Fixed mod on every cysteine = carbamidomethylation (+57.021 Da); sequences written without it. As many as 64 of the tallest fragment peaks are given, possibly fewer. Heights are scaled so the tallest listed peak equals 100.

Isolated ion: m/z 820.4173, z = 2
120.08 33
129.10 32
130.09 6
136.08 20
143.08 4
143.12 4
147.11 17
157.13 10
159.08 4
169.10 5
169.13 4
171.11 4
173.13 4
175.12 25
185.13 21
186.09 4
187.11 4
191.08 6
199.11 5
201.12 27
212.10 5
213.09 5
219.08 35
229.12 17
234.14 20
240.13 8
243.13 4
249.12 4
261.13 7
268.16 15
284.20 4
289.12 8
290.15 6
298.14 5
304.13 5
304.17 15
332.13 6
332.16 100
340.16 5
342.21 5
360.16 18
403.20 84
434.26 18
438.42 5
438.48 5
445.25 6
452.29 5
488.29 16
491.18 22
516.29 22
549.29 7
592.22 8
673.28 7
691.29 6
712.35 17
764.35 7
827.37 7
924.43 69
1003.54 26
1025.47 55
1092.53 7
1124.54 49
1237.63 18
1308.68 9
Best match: AIM[Oxidation]ALVTPDYDTVSK, confident, 99%
Calculated monoisotopic mass: 1638.8175 Da | Error: +1.6 ppm | Explained intensity: 77% | Bond coverage: 12 of 14 | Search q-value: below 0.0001 | Species: Phaeocystis antarctica | Stretches of unproven order: A1-I2, T12-V13
Identified fragments:
120.08 33 ?
129.10 32 y1-H2O
130.09 6 y1-NH3
136.08 20 immonium Y
143.08 4 ?
143.12 4 ?
147.11 17 y1
157.13 10 a2
159.08 4 ?
169.10 5 internal-VS-H2O
169.13 4 ?
171.11 4 internal-TP-CO
173.13 4 internal-VT-CO
175.12 25 ?
185.13 21 b2
186.09 4 ?
187.11 4 internal-VS
191.08 6 internal-M[Oxidation]A-CO
199.11 5 internal-TP
201.12 27 internal-VT
212.10 5 ?
213.09 5 internal-PD
219.08 35 internal-M[Oxidation]A
229.12 17 ?
234.14 20 y2
240.13 8 ?
243.13 4 ?
249.12 4 ?
261.13 7 internal-IM[Oxidation]
268.16 15 b3-CH4SO
284.20 4 internal-ALV
289.12 8 ?
290.15 6 ?
298.14 5 ?
304.13 5 ?
304.17 15 a3
332.13 6 ?
332.16 100 b3
340.16 5 ?
342.21 5 ?
360.16 18 ?
403.20 84 b4
434.26 18 y4
438.42 5 ?
438.48 5 ?
445.25 6 internal-IM[Oxidation]AL
452.29 5 ?
488.29 16 a5
491.18 22 internal-PDYD
516.29 22 b5
549.29 7 y5
592.22 8 internal-PDYDT
673.28 7 ?
691.29 6 internal-PDYDTV
712.35 17 y6
764.35 7 ?
827.37 7 y7
924.43 69 y8
1003.54 26 ?
1025.47 55 y9
1092.53 7 ?
1124.54 49 y10
1237.63 18 y11
1308.68 9 y12

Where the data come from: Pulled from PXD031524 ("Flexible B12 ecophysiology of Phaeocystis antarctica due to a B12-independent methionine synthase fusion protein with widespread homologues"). The sample under study is from Phaeocystis antarctica. The digest was prepared with trypsin. Acquired on Q Exactive.